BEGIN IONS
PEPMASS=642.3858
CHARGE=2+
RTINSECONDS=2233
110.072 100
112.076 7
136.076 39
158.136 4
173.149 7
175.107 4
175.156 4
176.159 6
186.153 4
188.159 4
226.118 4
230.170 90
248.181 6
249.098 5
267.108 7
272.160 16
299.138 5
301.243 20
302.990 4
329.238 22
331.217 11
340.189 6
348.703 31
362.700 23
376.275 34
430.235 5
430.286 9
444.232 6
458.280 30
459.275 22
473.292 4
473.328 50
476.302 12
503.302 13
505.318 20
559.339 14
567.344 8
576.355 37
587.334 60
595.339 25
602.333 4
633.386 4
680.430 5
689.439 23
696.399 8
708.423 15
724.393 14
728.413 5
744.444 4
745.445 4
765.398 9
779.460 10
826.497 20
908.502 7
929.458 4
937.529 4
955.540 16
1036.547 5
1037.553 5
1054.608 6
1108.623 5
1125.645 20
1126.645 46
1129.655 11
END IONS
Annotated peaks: 110.072: imm(H) | 230.170: cleaved tag | 249.098: int(EH-H2O) | 267.108: int(EH) | 301.243: a1+ | 329.238: b1+ | 376.275: y1+ | 430.286: a2+ | 458.280: b2+ | 505.318: y2+ | 567.344: a3+ | 576.355: y3+ | 595.339: b3+ | 633.386: parent-H2O++ | 680.430: a4+ | 689.439: y4+ | 708.423: b4+ | 779.460: b5+ | 826.497: y5+ | 908.502: b6+ | 937.529: y6-H2O+ | 955.540: y6+
Top candidate: (tmt)-VEHLAEK(tmt)
Est. probability: 0.99
Calculated monoisotopic mass: 1282.7651 Da
Matched intensity: 50%
Backbone bonds with an ion: 6 of 6
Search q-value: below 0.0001
Taxon: Equus caballus
Precursor neutral mass: 1282.757 Da
Order not fixed by the main ion series: none

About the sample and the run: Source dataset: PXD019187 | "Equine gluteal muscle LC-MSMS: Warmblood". The analysed material came from Equus caballus. The sample: strain: Warmblood; material: gluteus medius muscle; mixed groups: myofibrillar myopathy and control horses in one TMT10 set; extract: RIPA buffer protein extract, tryptic peptides. The enzyme used for digestion was trypsin. Mass spectrometer: Q Exactive HF.